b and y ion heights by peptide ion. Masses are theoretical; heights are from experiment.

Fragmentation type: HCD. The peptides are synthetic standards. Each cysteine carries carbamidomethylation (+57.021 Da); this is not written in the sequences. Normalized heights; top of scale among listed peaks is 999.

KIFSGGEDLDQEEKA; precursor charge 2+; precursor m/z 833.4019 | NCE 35
<pre>
218.150 [999] <y2>,
242.186 [375] <b2>,
347.193 [312] <y3>,
389.255 [312] <b3>,
476.287 [62] <b4>,
533.308 [62] <b5>,
604.294 [375] <y5>,
719.321 [312] <y6>,
832.405 [250] <y7>,
834.399 [375] <b8>,
1062.510 [375] <b10>,
1133.496 [125] <y10>,
1190.517 [312] <y11>,
1277.549 [250] <y12>,
1319.611 [62] <b12>,
1424.618 [187] <y13>
</pre>

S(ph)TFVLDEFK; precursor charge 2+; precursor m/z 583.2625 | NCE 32
<pre>
147.113 [390] <y1>,
269.053 [30] <b2>,
294.181 [320] <y2>,
416.122 [100] <b3>,
423.224 [110] <y3>,
449.239 [30] <y7^2+>,
538.251 [270] <y4>,
651.335 [779] <y5>,
750.403 [999] <y6>,
897.472 [270] <y7>,
998.519 [50] <y8>
</pre>

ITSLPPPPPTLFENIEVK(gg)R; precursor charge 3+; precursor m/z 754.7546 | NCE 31
<pre>
175.119 [50] <y1>,
215.139 [140] <b2>,
302.171 [110] <b3>,
415.255 [40] <b4>,
417.257 [30] <y2>,
512.308 [10] <b5>,
516.325 [70] <y3>,
574.807 [10] <y8^2+>,
645.368 [190] <y4>,
730.399 [50] <y11^2+>,
758.452 [50] <y5>,
778.925 [370] <y12^2+>,
827.452 [999] <y13^2+>,
872.495 [90] <y6>,
875.978 [689] <y14^2+>,
924.504 [999] <y15^2+>,
1001.537 [50] <y7>,
1148.606 [40] <y8>,
1261.719 [20] <b12>,
1459.790 [20] <y11>,
1556.843 [40] <y12>,
1653.896 [60] <y13>
</pre>

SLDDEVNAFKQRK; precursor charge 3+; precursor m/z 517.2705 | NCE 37
<pre>
147.113 [100] <y1>,
201.123 [360] <b2>,
303.214 [100] <y2>,
316.150 [40] <b3>,
389.240 [30] <y6^2+>,
431.272 [250] <y3>,
446.262 [380] <y7^2+>,
495.796 [220] <y8^2+>,
559.367 [20] <y4>,
560.220 [20] <b5>,
560.317 [100] <y9^2+>,
617.831 [130] <y10^2+>,
624.299 [20] <b11^2+>,
675.344 [290] <y11^2+>,
706.436 [10] <y5>,
777.473 [30] <y6>,
891.516 [999] <y7>,
990.584 [200] <y8>,
1119.627 [40] <y9>
</pre>

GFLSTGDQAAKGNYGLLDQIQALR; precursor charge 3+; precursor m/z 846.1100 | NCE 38
<pre>
175.119 [689] <y1>,
205.097 [809] <b2>,
288.203 [180] <y2>,
318.181 [240] <b3>,
359.240 [380] <y3>,
405.213 [80] <b4>,
487.299 [539] <y4>,
563.282 [20] <b6>,
600.383 [340] <y5>,
728.441 [999] <y6>,
794.944 [60] <y14^2+>,
830.462 [20] <y15^2+>,
843.468 [659] <y7>,
865.981 [10] <y16^2+>,
877.405 [20] <b9>,
948.442 [10] <b10>,
956.552 [440] <y8>,
1066.558 [10] <y20^2+>,
1069.636 [110] <y9>,
1126.658 [380] <y10>,
1133.559 [10] <b12>,
1247.601 [20] <b13>,
1289.721 [140] <y11>,
1403.764 [80] <y12>,
1460.786 [360] <y13>,
1588.881 [100] <y14>,
1659.918 [50] <y15>,
1730.955 [30] <y16>
</pre>

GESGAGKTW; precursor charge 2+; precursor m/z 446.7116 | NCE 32
<pre>
187.071 [999] <b2>,
205.097 [188] <y1>,
274.103 [71] <b3>,
281.653 [47] <y5^2+>,
306.145 [294] <y2>,
310.164 [24] <y6^2+>,
331.125 [12] <b4>,
344.667 [71] <b8^2+>,
353.680 [35] <y7^2+>,
434.240 [106] <y3>,
491.261 [423] <y4>,
562.298 [259] <y5>,
619.320 [294] <y6>,
688.326 [118] <b8>,
706.352 [517] <y7>
</pre>

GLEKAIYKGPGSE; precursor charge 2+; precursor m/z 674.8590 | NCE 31
<pre>
171.113 [470] <b2>,
300.155 [250] <b3>,
389.167 [340] <y4>,
428.250 [110] <b4>,
446.188 [699] <y5>,
499.287 [500] <b5>,
525.285 [569] <y10^2+>,
574.283 [490] <y6>,
589.806 [280] <y11^2+>,
612.372 [470] <b6>,
737.346 [959] <y7>,
775.435 [140] <b7>,
850.430 [709] <y8>,
921.468 [999] <y9>,
1049.563 [270] <y10>,
1178.605 [160] <y11>
</pre>

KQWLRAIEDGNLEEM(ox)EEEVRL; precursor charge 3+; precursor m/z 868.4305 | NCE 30
<pre>
132.102 [40] <y1>,
222.124 [100] <b3^2+>,
257.161 [110] <b2>,
288.203 [290] <y2>,
356.716 [30] <b5^2+>,
387.271 [390] <y3>,
392.235 [40] <b6^2+>,
443.240 [50] <b3>,
448.777 [60] <b7^2+>,
461.221 [50] <y7^2+>,
513.298 [160] <b8^2+>,
516.314 [310] <y4>,
556.324 [80] <b4>,
570.812 [320] <b9^2+>,
599.322 [90] <b10^2+>,
645.357 [380] <y5>,
646.806 [30] <y10^2+>,
656.344 [999] <b11^2+>,
712.425 [40] <b5>,
712.886 [400] <b12^2+>,
774.399 [470] <y6>,
777.407 [290] <b13^2+>,
783.462 [30] <b6>,
841.928 [160] <b14^2+>,
896.547 [100] <b7>,
915.446 [70] <b15^2+>,
921.435 [300] <y7>,
979.967 [40] <b16^2+>,
1025.589 [120] <b8>,
1050.477 [460] <y8>,
1081.026 [60] <y18^2+>,
1109.010 [50] <b18^2+>,
1140.616 [170] <b9>,
1174.065 [220] <y19^2+>,
1179.520 [390] <y9>,
1197.637 [200] <b10>,
1238.095 [110] <y20^2+>,
1292.604 [40] <y10>,
1311.680 [160] <b11>,
1424.765 [40] <b12>
</pre>

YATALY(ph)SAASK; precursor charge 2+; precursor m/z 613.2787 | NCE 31
<pre>
147.113 [70] <y1>,
234.145 [160] <y2>,
235.108 [699] <b2>,
305.182 [130] <y3>,
336.155 [240] <b3>,
376.219 [100] <y4>,
407.193 [40] <b4>,
410.186 [290] <y7^2+>,
445.705 [200] <y8^2+>,
463.251 [230] <y5>,
496.228 [160] <y9^2+>,
706.281 [729] <y6>,
819.365 [999] <y7>,
890.402 [759] <y8>,
991.450 [799] <y9>,
1062.487 [200] <y10>
</pre>

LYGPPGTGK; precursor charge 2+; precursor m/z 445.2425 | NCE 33
<pre>
147.113 [350] <y1>,
204.134 [60] <y2>,
277.155 [160] <b2>,
278.658 [80] <y6^2+>,
305.182 [90] <y3>,
334.176 [20] <b3>,
362.203 [60] <y4>,
459.256 [340] <y5>,
556.309 [460] <y6>,
613.330 [999] <y7>,
776.394 [230] <y8>
</pre>

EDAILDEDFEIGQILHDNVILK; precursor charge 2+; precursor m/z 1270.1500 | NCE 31
<pre>
147.113 [90] <y1>,
245.077 [150] <b2>,
260.197 [260] <y2>,
316.114 [999] <b3>,
373.281 [120] <y3>,
429.198 [420] <b4>,
542.282 [110] <b5>,
586.392 [100] <y5>,
701.419 [260] <y6>,
838.478 [300] <y7>,
877.478 [120] <y15^2+>,
901.379 [80] <b8>,
951.562 [380] <y8>,
1056.055 [90] <y18^2+>,
1249.726 [609] <y11>,
1362.810 [390] <y12>,
1491.853 [110] <y13>,
1638.921 [130] <y14>
</pre>